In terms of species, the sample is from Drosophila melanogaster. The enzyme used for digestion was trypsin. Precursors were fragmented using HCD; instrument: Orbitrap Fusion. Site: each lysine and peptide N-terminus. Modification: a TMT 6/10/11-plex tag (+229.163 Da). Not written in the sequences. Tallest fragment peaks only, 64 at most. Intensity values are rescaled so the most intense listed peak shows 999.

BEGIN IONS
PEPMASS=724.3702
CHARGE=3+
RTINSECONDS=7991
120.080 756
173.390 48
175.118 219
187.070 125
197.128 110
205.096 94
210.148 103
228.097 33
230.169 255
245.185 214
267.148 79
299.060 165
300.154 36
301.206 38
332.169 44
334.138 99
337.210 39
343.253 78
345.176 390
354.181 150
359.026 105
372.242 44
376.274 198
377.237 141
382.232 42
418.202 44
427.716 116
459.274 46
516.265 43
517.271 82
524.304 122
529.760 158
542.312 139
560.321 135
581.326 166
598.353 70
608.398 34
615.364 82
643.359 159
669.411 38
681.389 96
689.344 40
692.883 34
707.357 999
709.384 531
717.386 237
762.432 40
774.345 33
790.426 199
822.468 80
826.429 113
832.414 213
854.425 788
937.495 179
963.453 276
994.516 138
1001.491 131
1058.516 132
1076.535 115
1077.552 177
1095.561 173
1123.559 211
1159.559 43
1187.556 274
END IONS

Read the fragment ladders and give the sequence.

The uncharged mass of the precursor at m/z 724.3702 (3+) is 2170.089 Da.

Reading from the C-terminal end, the y series starts at water plus a proton (19.018):
y1 175.118: +156.100 = R
y3 418.202: +243.084 = tentatively D + Q, or E + N, or G + W, order unknown
y4 517.271: +99.069 = V
y6 717.386: +200.115 = tentatively L/I + S, or T + V, order unknown
y7 832.414: +115.028 = D
y8 963.453: +131.039 = M
y9 1076.535: +113.082 = L/I
MH+ exceeds the last y ion by 1094.56, corresponding to unidentified residues

We read the b series from the N-terminus, starting from a proton (1.007):
b1 377.237: +376.230 = F with the terminal +229.16
b2 524.304: +147.067 = F
b3 581.326: +57.022 = G
b4 709.384: +128.058 = Q
b5 822.468: +113.084 = L/I
b6 937.495: +115.027 = D
b7 994.516: +57.021 = G
b8 1095.561: +101.045 = T

These singly charged ions give only part of the sequence: FFGQLDGTLMD(200.115 Da)V(243.084 Da)R. L is written for L/I.

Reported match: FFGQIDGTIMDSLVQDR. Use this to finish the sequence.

SL accounts for the 200.115 gap (calc. 200.116).
QD accounts for the 243.084 gap (calc. 243.086).
The whole peptide comes to 2170.093 Da, against 2170.089 measured.

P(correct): 99%
Ion assignments: 120.08 -> immonium F; 175.12 -> y1; 230.17 -> whole tag; 377.24 -> b1; 418.20 -> y3; 517.27 -> y4; 524.30 -> b2; 581.33 -> b3; 681.39 -> a4; 709.38 -> b4; 717.39 -> y6; 822.47 -> b5; 832.41 -> y7; 937.50 -> b6; 963.45 -> y8; 994.52 -> b7; 1058.52 -> y9-H2O; 1076.54 -> y9; 1077.55 -> b8-H2O; 1095.56 -> b8